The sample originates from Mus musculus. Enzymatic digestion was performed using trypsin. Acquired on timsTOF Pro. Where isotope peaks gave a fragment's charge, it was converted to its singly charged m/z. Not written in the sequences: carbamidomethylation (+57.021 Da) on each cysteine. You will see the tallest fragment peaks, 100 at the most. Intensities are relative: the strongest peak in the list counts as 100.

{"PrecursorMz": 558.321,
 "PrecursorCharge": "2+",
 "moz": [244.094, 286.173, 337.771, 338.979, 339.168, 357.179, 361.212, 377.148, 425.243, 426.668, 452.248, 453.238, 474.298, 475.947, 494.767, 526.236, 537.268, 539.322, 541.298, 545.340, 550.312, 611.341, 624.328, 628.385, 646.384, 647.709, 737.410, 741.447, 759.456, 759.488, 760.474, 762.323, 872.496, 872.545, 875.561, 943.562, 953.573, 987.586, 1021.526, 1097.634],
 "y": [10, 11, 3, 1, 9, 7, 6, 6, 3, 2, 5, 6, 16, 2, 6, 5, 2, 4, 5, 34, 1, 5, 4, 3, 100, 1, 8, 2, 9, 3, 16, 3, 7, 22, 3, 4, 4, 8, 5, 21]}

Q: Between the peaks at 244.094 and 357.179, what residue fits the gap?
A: The spacing comes out at 113.085. That corresponds to leucine or isoleucine (L/I), residue mass 113.084.

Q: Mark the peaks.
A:
646.384	y6
545.340	y5
872.545	y8
474.298	y4
244.094	b2
339.168	b3-H2O
737.410	b7-H2O
987.586	y9
357.179	b3
453.238	b4-NH3
452.248	b4-H2O
624.328	b6-H2O
628.385	y6-H2O

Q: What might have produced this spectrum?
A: QDLITALVSR
ID confidence: very high